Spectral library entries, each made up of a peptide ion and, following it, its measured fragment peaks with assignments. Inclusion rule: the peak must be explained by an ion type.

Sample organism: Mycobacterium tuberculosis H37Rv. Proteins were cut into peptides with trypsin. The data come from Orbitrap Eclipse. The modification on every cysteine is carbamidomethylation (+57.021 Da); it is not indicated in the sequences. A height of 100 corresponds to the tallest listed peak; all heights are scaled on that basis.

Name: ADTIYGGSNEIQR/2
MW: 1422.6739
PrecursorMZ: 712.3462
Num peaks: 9
175.120 8 y1
187.072 4 b2
270.109 27 b3-H2O
288.120 34 b3
383.195 9 b4-H2O
401.204 5 b4
803.404 17 y7
860.423 73 y8
1023.487 100 y9
Match confidence: 99%

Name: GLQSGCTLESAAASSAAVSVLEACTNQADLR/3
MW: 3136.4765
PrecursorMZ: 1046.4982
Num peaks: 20
143.119 10 a2
175.119 26 y1
243.135 11 int LE
288.204 100 y2
299.171 11 b3
403.229 18 y3
474.267 23 y4
602.330 12 y5
704.305 11 b7
716.381 21 y6
799.373 13 b8-H2O
817.411 39 y7
946.429 26 b9
977.450 73 y8
1048.485 93 y9
1160.504 12 y10-NH3
1177.532 94 y10
1290.607 79 y11
1389.670 18 y12
1476.706 26 y13
Match confidence: 99%

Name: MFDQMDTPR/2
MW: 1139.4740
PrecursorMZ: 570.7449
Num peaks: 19
120.081 13 Imm-F
175.119 10 y1
244.093 6 int DQ
251.122 65 a2
255.146 6 y2-NH3
263.103 4 int FD
272.172 14 y2
279.116 11 b2
373.221 26 y3
391.163 4 int FDQ
394.145 7 b3
488.248 24 y4
522.204 4 b4
619.289 32 y5
730.324 13 y6-NH3
747.348 41 y6
844.366 4 y7-H2O
862.374 100 y7
1009.443 30 y8
Match confidence: 99%